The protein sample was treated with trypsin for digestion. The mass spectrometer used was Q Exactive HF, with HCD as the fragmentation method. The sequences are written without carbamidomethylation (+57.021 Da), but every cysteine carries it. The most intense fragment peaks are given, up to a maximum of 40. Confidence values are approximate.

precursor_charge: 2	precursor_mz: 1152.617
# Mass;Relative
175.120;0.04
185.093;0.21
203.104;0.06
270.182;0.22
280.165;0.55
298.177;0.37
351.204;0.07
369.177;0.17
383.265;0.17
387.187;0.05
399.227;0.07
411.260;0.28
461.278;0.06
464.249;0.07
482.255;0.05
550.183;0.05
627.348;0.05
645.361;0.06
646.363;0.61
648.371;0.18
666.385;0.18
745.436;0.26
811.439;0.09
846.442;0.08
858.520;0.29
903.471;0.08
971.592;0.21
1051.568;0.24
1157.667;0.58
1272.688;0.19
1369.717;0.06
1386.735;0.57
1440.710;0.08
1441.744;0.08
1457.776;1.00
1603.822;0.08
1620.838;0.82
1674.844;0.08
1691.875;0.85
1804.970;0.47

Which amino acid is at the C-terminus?
Arginine, R.

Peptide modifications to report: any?
No, none.

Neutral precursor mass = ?
From (m/z − 1.00728) × 2 we get 2303.219 Da.

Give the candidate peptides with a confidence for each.
* TTPSIIAYANDGEILVGQSAKR: 0.99

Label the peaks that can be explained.
y1 at 175.120; b2-18 at 185.093; b2 at 203.104; int. LVG at 270.182; int. PSI-18 at 280.165; int. PSI at 298.177; b4-18 at 369.177; int. ILVG at 383.265; b4 at 387.187; int. TPSI at 399.227; int. PSII at 411.260; y4 at 461.278; b5-18 at 482.255; int. PSIIAY at 645.361; y6 at 646.363; b7-18 at 666.385; y7 at 745.436; y16^2 at 846.442; y8 at 858.520; y9 at 971.592; y20^2 at 1051.568; y11 at 1157.667; y12 at 1272.688; y13-17 at 1369.717; y13 at 1386.735; y14 at 1457.776; y15-17 at 1603.822; y15 at 1620.838; y16-17 at 1674.844; y16 at 1691.875; y17 at 1804.970